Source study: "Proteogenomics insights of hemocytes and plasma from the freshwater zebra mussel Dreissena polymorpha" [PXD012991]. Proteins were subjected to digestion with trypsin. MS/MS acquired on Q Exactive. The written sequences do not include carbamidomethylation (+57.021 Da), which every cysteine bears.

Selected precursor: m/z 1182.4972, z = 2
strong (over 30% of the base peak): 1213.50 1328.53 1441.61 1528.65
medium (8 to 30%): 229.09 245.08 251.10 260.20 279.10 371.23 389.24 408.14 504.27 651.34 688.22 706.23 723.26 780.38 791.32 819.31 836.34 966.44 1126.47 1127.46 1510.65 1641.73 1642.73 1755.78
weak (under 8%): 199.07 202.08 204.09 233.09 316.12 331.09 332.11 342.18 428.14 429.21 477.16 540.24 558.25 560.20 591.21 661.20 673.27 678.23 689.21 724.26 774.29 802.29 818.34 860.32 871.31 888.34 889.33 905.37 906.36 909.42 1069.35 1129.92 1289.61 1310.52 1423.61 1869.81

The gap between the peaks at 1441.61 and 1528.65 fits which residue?
The match is serine (S): gap 87.04, residue mass 87.03.

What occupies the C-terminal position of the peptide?
Residue: lysine (K).

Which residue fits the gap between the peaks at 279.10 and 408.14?
The gap equals 129.04 and corresponds to glutamate (E), which has a residue mass of 129.04.

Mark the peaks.
y2 260.20
y3 389.24
y4 504.27
y5 651.34
y6 780.38
y7 909.42
y8 966.44
y9 1126.47
y10 1213.50
y11 1328.53
y12 1441.61
y13 1528.65
y14 1641.73
y15 1755.78
y16 1869.81
b2 279.10
b3 408.14
b6 723.26
b7 836.34
y3-18 371.23
y11-18 1310.52
y12-18 1423.61
y13-18 1510.65
b4-18 477.16
b5-18 591.21
b6-17 706.23
b7-18 818.34
b7-17 819.31
b8-18 905.37
a2 251.10
SN internal 202.08
NN internal 229.09
DE internal 245.08
SNN internal 316.12
DES internal 332.11
NNL internal 342.18
SNNL internal 429.21
y14 M+1 1642.73

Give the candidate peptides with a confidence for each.
YDESNNLSLDSCGEEFDELK
Confidence: firm, 99%

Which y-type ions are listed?
y2, y3, y4, y5, y6, y7, y8, y9, y10, y11, y12, y13, y14, y15 and y16.

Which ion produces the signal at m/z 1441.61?
The signal at m/z 1441.61 corresponds to y12, namely the last 12 residues (LDSCGEEFDELK), charge 1+.